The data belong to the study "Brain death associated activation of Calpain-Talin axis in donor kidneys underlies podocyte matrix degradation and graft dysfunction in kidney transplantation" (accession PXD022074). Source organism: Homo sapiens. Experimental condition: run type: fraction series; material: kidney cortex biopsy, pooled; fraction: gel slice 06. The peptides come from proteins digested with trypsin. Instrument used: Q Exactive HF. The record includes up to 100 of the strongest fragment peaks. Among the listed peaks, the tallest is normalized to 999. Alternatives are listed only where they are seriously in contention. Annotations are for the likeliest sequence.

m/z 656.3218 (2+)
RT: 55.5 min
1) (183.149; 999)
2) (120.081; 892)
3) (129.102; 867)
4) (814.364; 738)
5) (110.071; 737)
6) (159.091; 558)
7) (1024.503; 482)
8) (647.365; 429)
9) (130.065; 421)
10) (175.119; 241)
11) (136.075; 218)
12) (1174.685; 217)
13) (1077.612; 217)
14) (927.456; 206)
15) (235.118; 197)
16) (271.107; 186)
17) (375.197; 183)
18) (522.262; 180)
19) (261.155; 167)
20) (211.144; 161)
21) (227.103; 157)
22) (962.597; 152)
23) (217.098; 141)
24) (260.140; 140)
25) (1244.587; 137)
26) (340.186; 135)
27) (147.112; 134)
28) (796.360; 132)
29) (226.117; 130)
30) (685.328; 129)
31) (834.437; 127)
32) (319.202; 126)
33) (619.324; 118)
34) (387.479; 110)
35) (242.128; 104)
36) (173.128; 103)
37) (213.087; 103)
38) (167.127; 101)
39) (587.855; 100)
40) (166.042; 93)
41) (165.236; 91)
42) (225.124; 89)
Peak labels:
ion	m/z
y1	147.112
y2	261.155
y3	375.197
y4	522.262
y5	685.328
y6	814.364
y7	927.456
y8	1024.503
y1-H2O	129.102
y6-H2O	796.360
a2	260.140
int(PIE)	340.186
imm F	120.081
imm Y	136.075
imm W	159.091
Possible sequences:
1. WTPIEYFNNK, secure
PTMs: none; Elemental formula: C63H86N14O17; Intensity explained: 47%; Cleavages seen: 8 of 9; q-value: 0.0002; Protein's organism: Homo sapiens; Residues whose order the peaks leave open: W1-T2